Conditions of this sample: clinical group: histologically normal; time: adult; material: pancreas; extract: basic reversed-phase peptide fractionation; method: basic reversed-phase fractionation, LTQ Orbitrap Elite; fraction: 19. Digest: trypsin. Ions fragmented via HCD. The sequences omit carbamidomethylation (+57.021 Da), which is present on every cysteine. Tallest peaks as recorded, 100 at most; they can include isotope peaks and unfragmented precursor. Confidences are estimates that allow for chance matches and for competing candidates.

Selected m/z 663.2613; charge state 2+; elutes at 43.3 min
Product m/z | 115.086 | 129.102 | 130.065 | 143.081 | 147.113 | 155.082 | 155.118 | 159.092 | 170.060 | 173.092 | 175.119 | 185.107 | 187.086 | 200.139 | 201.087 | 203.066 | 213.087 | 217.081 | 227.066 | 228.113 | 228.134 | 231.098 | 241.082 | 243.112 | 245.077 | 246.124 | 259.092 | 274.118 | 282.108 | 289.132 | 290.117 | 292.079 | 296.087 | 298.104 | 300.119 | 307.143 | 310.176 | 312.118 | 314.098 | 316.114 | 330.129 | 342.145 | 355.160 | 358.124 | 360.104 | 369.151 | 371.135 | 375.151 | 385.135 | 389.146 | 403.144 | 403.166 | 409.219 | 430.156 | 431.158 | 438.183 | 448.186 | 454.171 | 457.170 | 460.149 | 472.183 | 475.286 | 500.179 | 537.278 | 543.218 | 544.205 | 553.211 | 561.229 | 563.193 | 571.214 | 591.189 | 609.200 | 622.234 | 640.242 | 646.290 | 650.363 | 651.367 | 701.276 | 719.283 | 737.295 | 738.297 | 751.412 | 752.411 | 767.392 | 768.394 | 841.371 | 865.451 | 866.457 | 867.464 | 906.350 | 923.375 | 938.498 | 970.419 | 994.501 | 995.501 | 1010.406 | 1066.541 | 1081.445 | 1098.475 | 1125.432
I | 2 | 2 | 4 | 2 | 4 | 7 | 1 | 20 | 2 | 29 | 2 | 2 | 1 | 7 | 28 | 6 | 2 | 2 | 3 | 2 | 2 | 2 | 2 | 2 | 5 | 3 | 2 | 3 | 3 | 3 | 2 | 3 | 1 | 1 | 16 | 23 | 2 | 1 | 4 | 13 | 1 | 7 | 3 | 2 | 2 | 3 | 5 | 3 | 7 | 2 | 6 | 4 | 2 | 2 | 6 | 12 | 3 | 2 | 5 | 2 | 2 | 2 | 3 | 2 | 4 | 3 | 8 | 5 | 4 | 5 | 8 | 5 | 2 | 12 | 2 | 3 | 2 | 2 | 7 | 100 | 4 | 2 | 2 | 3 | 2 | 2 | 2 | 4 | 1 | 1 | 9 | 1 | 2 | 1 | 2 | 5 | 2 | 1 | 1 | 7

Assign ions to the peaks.
147.113 is y1 +K; 307.143 is y2 +C; 438.183 is y3 +M; 553.211 is y4 +D; 640.242 is y5 +S; 737.295 is y6 +P; 369.151 is y6^2; 923.375 is y7 +W; 1010.406 is y8 +S; 1125.432 is y9 +D; 201.087 is b2 +AE; 316.114 is b3 +D; 403.144 is b4 +S; 129.102 is y1-18; 289.132 is y2-18; 290.117 is y2-17; 622.234 is y5-18; 719.283 is y6-18; 906.350 is y7-17; 298.104 is b3-18; 385.135 is b4-18; 571.214 is b5-18; 173.092 is a2; 375.151 is a4; 203.066 is int DS; 217.081 is int ED-28; 227.066 is int ED-18; 245.077 is int ED; 246.124 is int SW-28; 274.118 is int SW; 282.108 is int PSD-18; 292.079 is int MC; 300.119 is int PSD; 371.135 is int DSW-18; 389.146 is int DSW; 431.158 is int PSDM; 591.189 is int PSDMC; 159.092 is immonium W; 738.297 is y6 13C

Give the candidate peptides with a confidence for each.
AEDSWPSDMCK
Match confidence: 99%